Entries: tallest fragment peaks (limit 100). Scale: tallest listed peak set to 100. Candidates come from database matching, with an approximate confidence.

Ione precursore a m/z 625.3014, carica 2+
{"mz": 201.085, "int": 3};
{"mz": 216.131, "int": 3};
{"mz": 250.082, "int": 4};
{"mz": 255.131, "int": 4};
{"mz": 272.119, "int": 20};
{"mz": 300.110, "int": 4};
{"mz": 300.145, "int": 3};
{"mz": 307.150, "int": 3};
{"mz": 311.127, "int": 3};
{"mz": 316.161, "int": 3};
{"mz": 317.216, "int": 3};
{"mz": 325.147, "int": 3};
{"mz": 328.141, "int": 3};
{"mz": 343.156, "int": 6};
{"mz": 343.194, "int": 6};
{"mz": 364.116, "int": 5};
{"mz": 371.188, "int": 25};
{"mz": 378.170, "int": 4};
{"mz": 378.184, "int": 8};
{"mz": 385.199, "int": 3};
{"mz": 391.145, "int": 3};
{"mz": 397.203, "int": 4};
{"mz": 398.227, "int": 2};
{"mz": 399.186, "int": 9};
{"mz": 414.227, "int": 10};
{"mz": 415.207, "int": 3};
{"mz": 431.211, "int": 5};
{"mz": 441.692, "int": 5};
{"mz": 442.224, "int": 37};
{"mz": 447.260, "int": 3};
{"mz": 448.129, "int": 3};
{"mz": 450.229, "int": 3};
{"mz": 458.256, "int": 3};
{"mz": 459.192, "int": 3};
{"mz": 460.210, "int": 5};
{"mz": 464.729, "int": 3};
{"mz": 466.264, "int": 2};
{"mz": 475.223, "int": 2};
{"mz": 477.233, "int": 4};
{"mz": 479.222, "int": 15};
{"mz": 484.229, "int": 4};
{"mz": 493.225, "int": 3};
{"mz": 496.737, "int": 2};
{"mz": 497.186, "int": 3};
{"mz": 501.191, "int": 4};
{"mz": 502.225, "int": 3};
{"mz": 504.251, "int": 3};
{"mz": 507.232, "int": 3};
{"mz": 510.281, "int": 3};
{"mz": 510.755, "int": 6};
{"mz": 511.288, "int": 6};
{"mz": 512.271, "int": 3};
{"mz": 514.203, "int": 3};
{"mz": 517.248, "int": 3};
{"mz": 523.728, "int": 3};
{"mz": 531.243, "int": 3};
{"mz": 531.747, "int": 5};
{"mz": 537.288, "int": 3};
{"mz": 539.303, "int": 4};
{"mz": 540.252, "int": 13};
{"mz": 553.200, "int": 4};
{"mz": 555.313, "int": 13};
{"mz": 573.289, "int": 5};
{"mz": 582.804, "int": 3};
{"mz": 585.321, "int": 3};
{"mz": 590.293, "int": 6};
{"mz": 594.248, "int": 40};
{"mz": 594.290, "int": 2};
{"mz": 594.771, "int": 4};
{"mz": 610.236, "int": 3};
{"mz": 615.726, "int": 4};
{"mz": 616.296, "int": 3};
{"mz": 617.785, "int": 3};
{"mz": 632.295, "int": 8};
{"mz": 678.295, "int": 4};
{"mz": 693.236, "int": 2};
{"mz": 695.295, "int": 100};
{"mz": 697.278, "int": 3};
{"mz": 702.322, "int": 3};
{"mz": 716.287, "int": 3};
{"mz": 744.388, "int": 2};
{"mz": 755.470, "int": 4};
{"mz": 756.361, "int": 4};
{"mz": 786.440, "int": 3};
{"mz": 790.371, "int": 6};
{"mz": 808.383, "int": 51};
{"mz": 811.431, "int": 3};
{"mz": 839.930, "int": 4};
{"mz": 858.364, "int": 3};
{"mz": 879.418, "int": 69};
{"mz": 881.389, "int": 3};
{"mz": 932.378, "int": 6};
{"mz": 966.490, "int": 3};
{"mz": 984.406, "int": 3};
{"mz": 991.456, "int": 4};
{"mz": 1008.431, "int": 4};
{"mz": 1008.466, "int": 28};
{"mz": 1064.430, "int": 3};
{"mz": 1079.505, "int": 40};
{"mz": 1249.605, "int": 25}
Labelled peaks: 201.085 int(AQ[Deamidated]), 343.194 a4, 371.188 b4, 378.184 y3, 431.211 y8-H2O^2+, 442.224 b5, 479.222 y4, 531.243 y10-H2O^2+, 531.747 y10-NH3^2+, 540.252 y10^2+, 555.313 b6, 594.248 y5, 616.296 prec-H2O^2+, 695.295 y6, 790.371 y7-H2O, 808.383 y7, 879.418 y8, 991.456 y9-NH3, 1008.466 y9, 1079.505 y10, 1249.605 prec
Proposed peptide: AVAQ[Deamidated]AITDTAC[Carbamidomethyl]K
Conf.: 99%
Not ruled out: -
Modifications: deamidation on Q4 and carbamidomethylation on C11; Share of listed intensity explained: 62%; Neutral mass: 1248.588 Da

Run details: Digested with trypsin.